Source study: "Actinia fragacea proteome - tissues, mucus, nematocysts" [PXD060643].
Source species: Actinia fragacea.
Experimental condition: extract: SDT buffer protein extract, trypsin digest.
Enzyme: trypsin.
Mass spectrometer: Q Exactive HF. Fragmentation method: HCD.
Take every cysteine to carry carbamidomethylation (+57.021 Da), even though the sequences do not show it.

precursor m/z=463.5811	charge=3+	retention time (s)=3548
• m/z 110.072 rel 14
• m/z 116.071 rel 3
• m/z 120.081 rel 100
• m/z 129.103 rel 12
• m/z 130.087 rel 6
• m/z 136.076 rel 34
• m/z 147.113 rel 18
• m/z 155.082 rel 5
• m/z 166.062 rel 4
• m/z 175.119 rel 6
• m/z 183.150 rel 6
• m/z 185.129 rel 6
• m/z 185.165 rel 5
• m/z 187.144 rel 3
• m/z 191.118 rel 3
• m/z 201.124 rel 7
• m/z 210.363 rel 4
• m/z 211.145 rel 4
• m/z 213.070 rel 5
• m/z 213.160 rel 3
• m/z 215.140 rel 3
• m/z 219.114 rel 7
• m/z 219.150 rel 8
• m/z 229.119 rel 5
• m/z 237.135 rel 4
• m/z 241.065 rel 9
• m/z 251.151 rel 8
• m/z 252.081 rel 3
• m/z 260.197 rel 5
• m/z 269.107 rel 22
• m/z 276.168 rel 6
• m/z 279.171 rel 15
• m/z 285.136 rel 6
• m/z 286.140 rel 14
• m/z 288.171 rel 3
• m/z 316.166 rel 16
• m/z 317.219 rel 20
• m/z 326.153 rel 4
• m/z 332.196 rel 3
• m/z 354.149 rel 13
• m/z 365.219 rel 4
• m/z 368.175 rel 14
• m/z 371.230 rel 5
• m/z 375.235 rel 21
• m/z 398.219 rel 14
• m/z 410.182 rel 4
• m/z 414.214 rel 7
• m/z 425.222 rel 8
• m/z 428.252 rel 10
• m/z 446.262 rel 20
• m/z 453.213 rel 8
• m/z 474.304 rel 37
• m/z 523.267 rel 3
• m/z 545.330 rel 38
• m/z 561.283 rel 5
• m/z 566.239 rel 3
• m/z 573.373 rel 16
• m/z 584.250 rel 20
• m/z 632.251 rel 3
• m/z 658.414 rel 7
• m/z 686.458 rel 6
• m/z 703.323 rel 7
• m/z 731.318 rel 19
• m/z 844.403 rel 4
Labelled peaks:
147.113  y1
260.197  y2
317.219  y3
446.262  y4
545.330  y5
658.414  y6
269.107  b2
368.175  b3
584.250  b5
731.318  b6
844.403  b7
129.103  y1-H2O
130.087  y1-NH3
428.252  y4-H2O
566.239  b5-H2O
703.323  a6
185.165  int LV-CO
201.124  int VT
213.160  int LV
229.119  int VE
237.135  int HV
286.140  int VEG
453.213  int HVTD
110.072  immonium H
120.081  immonium F
Assignment: MHVTDFLVEGLK
Est. probability: 0.99
Formula: C63H101N15O18S | Precursor error: +3.2 ppm | Bonds covered: 9 of 11 | Residues the ladder does not order: M1-H2, T4-D5